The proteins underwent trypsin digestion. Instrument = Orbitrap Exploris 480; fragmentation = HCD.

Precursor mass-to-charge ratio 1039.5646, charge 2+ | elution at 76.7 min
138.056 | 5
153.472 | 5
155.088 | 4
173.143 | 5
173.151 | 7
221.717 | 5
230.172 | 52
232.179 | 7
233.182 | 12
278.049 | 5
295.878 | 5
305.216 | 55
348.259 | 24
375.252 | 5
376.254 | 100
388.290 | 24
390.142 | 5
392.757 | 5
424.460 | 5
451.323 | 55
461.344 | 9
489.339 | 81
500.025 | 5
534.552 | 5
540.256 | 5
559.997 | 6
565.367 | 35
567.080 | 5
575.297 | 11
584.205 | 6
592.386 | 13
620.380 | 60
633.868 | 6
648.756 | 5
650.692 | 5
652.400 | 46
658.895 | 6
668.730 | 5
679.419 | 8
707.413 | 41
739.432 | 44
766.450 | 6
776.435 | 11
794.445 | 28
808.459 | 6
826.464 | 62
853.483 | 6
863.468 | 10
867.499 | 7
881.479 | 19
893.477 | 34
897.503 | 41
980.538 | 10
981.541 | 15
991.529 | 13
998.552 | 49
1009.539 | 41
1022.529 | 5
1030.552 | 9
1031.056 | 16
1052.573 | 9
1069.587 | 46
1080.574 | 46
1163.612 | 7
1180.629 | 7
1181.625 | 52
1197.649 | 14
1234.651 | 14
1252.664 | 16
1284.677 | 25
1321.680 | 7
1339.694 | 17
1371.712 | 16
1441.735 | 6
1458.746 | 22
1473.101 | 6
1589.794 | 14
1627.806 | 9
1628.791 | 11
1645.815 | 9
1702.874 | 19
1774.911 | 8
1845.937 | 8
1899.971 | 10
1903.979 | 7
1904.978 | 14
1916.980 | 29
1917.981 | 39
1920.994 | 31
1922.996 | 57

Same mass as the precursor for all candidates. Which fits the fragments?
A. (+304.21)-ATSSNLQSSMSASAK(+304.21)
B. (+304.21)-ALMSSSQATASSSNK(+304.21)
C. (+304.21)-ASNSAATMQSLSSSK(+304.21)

Choice B, (+304.21)-ALMSSSQATASSSNK(+304.21).

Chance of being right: 0.99
Interpreted peaks:
- 451.323: y1
- 565.367: y2
- 652.400: y3
- 739.432: y4
- 826.464: y5
- 897.503: y6
- 998.552: y7
- 1069.587: y8
- 1197.649: y9
- 1284.677: y10
- 1371.712: y11
- 1458.746: y12
- 1589.794: y13
- 1702.874: y14
- 376.254: b1
- 489.339: b2
- 620.380: b3
- 707.413: b4
- 794.445: b5
- 881.479: b6
- 1009.539: b7
- 1080.574: b8
- 1181.625: b9
- 1252.664: b10
- 1339.694: b11
- 1627.806: b14
- 808.459: y5-H2O
- 980.538: y7-H2O
- 1180.629: y9-NH3
- 776.435: b5-H2O
- 863.468: b6-H2O
- 991.529: b7-H2O
- 1163.612: b9-H2O
- 1234.651: b10-H2O
- 1321.680: b11-H2O
- 348.259: a1
- 461.344: a2
- 592.386: a3
- 679.419: a4
- 766.450: a5
- 853.483: a6
- 981.541: a7
- 1052.573: a8
- 1030.552: precursor-H2O(2+)
- 1031.056: precursor-NH3(2+)
- 305.216: whole tag